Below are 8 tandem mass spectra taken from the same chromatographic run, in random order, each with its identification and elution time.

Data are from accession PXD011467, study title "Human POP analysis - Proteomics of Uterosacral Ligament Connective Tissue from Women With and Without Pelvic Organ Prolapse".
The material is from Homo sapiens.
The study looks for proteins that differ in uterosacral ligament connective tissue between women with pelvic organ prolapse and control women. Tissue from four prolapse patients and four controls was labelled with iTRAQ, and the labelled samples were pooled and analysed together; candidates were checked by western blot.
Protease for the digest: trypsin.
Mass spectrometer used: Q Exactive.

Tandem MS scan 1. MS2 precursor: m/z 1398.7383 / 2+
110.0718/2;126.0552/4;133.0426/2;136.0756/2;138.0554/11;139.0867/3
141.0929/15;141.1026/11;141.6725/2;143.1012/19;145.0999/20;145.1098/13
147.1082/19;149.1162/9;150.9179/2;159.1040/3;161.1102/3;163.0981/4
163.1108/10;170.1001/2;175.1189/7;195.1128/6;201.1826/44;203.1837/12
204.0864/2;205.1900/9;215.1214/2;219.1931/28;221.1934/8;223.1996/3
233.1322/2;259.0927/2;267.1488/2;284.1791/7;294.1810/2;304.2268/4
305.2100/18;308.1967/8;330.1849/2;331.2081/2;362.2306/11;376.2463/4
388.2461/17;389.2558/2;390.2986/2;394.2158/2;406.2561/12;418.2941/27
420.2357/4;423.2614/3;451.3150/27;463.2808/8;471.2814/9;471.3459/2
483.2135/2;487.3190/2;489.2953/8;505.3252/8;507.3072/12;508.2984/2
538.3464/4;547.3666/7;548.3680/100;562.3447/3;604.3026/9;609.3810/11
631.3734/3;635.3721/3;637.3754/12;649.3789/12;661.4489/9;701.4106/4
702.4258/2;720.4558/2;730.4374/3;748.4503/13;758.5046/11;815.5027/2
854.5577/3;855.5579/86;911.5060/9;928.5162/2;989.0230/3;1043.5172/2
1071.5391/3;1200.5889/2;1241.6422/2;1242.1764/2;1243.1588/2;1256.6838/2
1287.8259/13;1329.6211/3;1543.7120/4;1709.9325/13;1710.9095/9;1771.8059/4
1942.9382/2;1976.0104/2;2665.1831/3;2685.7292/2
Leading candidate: [iTRAQ8plex]-LSGSVYC[Carbamidomethyl]EEVDIDAVPPLPK[iTRAQ8plex]
Chance of being right: 0.99
Peak labels: 548.3680 y2, 855.5579 y5, 418.2941 b1, 451.3150 y1, 305.2100 whole tag, 748.4503 b5, 649.3789 b4, 758.5046 y4, 911.5060 b6, 661.4489 y3, 308.1967 internal PPL, 505.3252 b2, 1771.8059 b13, 1543.7120 b11, 730.4374 b5-H2O, 1071.5391 b7, 562.3447 b3, 631.3734 b4-H2O, 1329.6211 b9, 487.3190 b2-H2O, 1200.5889 b8, 720.4558 a5, 390.2986 a1, 133.0426 immonium C(cam), 136.0756 immonium Y, 294.1810 internal VPP
Elution time: 64.7 minutes

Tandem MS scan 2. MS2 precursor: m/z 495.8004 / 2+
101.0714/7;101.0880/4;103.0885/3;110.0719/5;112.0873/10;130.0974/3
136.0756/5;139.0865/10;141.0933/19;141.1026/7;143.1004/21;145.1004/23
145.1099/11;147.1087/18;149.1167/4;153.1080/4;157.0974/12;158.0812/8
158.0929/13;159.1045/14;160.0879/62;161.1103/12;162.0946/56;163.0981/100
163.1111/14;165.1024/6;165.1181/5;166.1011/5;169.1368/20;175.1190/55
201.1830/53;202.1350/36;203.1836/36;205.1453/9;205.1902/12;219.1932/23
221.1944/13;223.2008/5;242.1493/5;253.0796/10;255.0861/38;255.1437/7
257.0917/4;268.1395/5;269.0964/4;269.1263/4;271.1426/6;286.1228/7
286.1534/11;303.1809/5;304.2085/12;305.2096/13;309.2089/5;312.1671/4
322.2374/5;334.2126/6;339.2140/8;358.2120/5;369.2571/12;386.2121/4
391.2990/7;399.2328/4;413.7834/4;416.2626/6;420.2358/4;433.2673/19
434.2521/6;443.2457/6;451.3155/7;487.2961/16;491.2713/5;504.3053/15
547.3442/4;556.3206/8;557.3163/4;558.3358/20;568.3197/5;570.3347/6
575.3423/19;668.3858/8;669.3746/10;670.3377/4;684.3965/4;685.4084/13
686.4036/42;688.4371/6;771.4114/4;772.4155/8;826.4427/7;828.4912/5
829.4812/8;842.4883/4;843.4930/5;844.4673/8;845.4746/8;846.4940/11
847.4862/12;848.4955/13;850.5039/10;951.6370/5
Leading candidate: [iTRAQ8plex]-QAALGAR
Chance of being right: 0.95
Peak labels: 175.1190 y1, 558.3358 y6, 575.3423 b3, 433.2673 b1, 487.2961 y5, 504.3053 b2, 158.0929 y1-NH3, 286.1534 y3-NH3, 112.0873 immonium R-NH3, 101.0714 immonium Q, 416.2626 y4, 688.4371 b4, 303.1809 y3, 399.2328 y4-NH3, 547.3442 a3
Elution time: 14.7 minutes

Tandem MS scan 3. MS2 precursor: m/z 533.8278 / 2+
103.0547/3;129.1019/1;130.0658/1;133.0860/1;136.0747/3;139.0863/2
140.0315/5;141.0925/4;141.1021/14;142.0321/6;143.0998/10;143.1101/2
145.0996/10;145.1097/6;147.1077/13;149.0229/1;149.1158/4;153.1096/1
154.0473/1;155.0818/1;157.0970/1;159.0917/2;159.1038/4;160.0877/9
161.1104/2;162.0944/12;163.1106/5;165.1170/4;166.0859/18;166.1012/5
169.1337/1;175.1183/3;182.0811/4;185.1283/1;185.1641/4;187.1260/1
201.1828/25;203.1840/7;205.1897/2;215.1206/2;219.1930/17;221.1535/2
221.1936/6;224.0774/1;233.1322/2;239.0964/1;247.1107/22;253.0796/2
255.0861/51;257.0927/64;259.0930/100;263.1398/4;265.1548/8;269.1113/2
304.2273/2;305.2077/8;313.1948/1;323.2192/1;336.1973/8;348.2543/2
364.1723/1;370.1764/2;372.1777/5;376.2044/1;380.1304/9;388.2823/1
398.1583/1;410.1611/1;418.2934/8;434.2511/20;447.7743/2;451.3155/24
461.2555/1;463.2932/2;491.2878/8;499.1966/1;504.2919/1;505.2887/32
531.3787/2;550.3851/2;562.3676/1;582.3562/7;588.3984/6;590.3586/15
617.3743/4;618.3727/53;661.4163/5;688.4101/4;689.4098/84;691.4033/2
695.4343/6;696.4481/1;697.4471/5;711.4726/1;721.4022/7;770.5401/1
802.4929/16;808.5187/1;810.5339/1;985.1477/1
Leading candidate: [iTRAQ8plex]-EALAIVF
Chance of being right: 0.98
Peak labels: 689.4098 b4, 618.3727 b3, 505.2887 b2, 434.2511 b1, 166.0859 y1, 802.4929 b5, 265.1548 y2, 661.4163 a4
Elution time: 84.2 minutes

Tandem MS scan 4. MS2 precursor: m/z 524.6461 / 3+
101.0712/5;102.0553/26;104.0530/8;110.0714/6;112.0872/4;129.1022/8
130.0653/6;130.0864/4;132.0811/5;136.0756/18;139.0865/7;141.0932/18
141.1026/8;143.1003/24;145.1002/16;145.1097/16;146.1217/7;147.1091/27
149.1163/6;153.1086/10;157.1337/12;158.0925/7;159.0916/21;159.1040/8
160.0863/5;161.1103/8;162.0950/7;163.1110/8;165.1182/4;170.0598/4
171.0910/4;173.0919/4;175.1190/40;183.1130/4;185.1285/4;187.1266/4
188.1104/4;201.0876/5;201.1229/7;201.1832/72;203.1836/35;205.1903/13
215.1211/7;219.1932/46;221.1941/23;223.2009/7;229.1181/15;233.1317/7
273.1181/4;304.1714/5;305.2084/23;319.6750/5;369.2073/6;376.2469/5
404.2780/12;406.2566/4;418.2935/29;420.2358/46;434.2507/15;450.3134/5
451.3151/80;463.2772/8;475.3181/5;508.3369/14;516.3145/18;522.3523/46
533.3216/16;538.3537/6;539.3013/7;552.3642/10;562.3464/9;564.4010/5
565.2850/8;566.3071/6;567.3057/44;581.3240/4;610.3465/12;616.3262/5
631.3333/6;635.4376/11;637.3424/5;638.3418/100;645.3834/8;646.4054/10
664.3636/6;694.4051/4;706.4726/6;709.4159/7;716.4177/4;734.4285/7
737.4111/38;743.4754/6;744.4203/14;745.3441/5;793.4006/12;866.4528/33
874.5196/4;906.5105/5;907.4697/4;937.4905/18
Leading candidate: [iTRAQ8plex]-DFAVEALAK[iTRAQ8plex]
Chance of being right: 0.99
Peak labels: 638.3418 b3, 451.3151 y1, 522.3523 y2, 420.2358 b1, 567.3057 b2, 737.4111 b4, 866.4528 b5, 102.0553 immonium E, 305.2084 whole tag, 937.4905 b6, 610.3465 a3, 635.4376 y3, 709.4159 a4, 706.4726 y4
Elution time: 47.6 minutes

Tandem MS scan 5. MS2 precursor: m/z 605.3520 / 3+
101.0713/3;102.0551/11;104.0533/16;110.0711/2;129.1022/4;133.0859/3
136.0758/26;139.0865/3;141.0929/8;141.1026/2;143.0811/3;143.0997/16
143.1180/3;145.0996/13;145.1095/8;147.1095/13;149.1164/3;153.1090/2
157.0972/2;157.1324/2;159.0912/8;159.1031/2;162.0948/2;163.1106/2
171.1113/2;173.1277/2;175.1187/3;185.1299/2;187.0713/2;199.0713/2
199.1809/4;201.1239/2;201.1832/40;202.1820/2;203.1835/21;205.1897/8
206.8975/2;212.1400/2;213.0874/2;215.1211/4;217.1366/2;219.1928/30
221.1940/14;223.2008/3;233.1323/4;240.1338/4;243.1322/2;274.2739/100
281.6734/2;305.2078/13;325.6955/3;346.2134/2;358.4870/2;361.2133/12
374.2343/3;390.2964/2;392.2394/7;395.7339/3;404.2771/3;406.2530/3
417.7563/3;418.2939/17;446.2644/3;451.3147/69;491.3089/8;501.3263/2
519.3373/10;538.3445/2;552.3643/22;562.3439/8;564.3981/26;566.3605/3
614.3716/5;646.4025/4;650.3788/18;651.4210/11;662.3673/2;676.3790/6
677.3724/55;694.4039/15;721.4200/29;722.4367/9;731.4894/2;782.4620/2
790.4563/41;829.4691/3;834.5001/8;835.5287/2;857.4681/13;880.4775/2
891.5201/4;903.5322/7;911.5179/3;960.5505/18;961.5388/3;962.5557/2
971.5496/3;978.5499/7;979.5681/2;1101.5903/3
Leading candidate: [iTRAQ8plex]-SVADLIESMLK[iTRAQ8plex]
Chance of being right: 0.99
Peak labels: 451.3147 y1, 677.3724 b4, 790.4563 b5, 564.3981 y2, 104.0533 immonium M, 305.2078 whole tag, 102.0551 immonium E, 491.3089 b2, 562.3439 b3, 392.2394 b1, 903.5322 b6, 1101.5903 b8-H2O, 911.5179 y5, 782.4620 y4, 662.3673 y9²⁺
Elution time: 94.4 minutes

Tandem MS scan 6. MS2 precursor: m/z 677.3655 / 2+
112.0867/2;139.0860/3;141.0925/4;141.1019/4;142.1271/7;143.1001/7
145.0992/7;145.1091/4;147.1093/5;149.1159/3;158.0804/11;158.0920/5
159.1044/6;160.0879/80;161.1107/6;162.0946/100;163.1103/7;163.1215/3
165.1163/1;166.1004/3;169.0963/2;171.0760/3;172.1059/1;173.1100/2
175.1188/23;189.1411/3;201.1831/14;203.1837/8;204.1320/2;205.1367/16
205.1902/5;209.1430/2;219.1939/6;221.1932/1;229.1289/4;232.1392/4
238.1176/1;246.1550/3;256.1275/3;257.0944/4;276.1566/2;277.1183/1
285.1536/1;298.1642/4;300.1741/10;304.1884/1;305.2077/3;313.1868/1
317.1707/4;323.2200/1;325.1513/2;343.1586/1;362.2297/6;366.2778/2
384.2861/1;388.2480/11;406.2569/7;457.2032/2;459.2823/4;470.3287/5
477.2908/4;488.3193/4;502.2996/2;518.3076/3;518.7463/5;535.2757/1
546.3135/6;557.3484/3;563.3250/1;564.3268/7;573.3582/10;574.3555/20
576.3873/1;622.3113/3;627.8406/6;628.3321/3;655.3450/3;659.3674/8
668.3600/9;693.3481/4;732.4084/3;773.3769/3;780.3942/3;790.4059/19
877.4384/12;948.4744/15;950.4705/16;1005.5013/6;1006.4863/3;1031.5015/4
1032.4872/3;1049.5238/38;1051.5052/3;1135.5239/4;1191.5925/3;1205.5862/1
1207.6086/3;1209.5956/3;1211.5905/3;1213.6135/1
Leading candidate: [iTRAQ8plex]-TASPASSTTAR
Chance of being right: 0.99
Peak labels: 175.1188 y1, 790.4059 y8, 948.4744 y10, 877.4384 y9, 668.3600 parent-H2O²⁺, 564.3268 b3, 406.2569 b1, 546.3135 b3-H2O, 158.0920 y1-NH3, 477.2908 b2, 229.1289 y2-NH3, 459.2823 b2-H2O, 693.3481 y7, 622.3113 y6, 732.4084 b5, 773.3769 y8-NH3, 246.1550 y2, 112.0867 immonium R-NH3, 535.2757 y5
Elution time: 12.5 minutes

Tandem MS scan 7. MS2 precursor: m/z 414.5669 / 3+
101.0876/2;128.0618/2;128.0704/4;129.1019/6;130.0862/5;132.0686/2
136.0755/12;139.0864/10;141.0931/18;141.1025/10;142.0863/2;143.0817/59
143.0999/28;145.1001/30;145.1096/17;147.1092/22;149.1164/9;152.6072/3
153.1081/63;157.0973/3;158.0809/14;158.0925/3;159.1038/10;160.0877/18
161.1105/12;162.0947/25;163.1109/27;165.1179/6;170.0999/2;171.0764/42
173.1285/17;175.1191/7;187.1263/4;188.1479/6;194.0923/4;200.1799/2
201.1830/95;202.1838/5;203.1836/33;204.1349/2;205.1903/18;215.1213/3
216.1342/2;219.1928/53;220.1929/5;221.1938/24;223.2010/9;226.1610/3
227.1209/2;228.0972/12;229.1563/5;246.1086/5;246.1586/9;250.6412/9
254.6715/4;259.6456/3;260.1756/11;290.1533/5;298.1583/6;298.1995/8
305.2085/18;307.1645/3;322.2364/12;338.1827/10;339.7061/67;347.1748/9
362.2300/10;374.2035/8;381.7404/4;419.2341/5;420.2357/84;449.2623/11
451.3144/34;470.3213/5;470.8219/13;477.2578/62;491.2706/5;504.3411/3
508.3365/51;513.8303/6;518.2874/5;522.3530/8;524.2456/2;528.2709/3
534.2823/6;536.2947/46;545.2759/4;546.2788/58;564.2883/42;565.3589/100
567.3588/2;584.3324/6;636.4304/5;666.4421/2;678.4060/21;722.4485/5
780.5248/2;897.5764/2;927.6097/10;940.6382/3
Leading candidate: [iTRAQ8plex]-DGSP[Oxidation]GGK[iTRAQ8plex]
Chance of being right: 0.90
Peak labels: 565.3589 y3, 420.2357 b1, 339.7061 y4²⁺, 477.2578 b2, 546.2788 b3-H2O, 508.3365 y2, 536.2947 a3, 564.2883 b3, 451.3144 y1, 678.4060 y4, 305.2085 whole tag, 228.0972 internal P[Oxidation]GG, 449.2623 a2, 246.1586 y2-NH3²⁺, 254.6715 y2²⁺, 226.1610 y1²⁺
Elution time: 7.9 minutes

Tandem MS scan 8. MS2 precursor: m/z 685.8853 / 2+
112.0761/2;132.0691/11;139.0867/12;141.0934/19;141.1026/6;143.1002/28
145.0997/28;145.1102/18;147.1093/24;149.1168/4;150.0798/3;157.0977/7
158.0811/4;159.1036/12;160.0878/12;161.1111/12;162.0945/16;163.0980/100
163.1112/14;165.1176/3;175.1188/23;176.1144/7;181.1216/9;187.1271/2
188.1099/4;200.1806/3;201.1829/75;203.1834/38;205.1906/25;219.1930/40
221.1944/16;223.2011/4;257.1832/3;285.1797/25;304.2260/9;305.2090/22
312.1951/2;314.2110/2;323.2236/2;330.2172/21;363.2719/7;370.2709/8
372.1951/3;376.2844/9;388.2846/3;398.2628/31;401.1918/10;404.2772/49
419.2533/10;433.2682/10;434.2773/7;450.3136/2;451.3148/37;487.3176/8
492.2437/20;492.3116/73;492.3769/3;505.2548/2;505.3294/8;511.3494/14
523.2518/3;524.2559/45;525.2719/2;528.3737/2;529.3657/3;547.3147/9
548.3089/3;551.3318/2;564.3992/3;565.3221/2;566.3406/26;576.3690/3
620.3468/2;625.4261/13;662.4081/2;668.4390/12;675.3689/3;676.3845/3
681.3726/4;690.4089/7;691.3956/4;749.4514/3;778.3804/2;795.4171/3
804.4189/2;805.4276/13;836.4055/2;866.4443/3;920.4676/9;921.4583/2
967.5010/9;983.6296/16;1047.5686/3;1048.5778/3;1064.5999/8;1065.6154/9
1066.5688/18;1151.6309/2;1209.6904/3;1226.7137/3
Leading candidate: [iTRAQ8plex]-VTANN[Deamidated]DK[iTRAQ8plex]
Chance of being right: 0.99
Peak labels: 404.2772 b1, 451.3148 y1, 566.3406 y2, 805.4276 b5, 376.2844 a1, 920.4676 b6, 967.5010 y6, 505.3294 b2, 487.3176 b2-H2O, 690.4089 b4, 681.3726 y3, 866.4443 y5, 576.3690 b3, 795.4171 y4, 778.3804 y4-NH3
Elution time: 15.4 minutes